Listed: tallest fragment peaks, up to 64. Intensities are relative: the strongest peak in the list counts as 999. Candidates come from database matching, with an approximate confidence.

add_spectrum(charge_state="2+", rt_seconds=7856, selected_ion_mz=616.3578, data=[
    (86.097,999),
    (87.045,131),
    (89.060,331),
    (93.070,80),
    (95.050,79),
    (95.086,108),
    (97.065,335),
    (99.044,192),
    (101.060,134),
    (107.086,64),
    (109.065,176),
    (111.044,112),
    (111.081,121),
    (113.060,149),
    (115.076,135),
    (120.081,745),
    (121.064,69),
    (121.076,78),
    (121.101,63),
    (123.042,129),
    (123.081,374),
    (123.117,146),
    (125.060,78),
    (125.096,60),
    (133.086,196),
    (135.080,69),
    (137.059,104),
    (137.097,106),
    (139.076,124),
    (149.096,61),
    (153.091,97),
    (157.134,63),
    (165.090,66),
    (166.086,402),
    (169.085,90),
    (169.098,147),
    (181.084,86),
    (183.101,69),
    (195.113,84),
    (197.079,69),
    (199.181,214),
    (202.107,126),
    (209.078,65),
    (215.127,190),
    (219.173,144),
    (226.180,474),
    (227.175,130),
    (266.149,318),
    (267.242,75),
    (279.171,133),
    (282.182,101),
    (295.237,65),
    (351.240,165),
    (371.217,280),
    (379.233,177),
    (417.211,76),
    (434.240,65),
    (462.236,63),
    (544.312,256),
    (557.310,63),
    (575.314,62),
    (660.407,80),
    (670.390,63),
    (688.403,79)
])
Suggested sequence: LLFGSGLPPALF (confidence 0.90)
Mass error: -0.2 ppm
Matched intensity: 38%
Backbone bonds with an ion: 5 of 11
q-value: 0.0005
Measured neutral mass: 1230.701 Da
Order not fixed by the main ion series: F3-G6, P8-A10
Interpreted peaks: 86.10 is immonium L/I, 120.08 is immonium F, 166.09 is y1, 199.18 is a2, 227.18 is b2, 266.15 is int PPA, 279.17 is y2, 282.18 is int PAL, 379.23 is int LPPA, 544.31 is y5, 557.31 is b6-H2O, 575.31 is b6, 660.41 is a7, 670.39 is b7-H2O, 688.40 is b7

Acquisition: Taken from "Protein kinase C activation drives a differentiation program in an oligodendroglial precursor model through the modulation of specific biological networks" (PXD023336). The sample comes from Homo sapiens. Conditions of this sample: strain: MO3.13 oligodendroglial cell line; material: cells; treatment: untreated control; medium: DMEM high glucose with 10% FBS. The protease here was trypsin. Acquisition details: instrument Q Exactive, fragmentation HCD.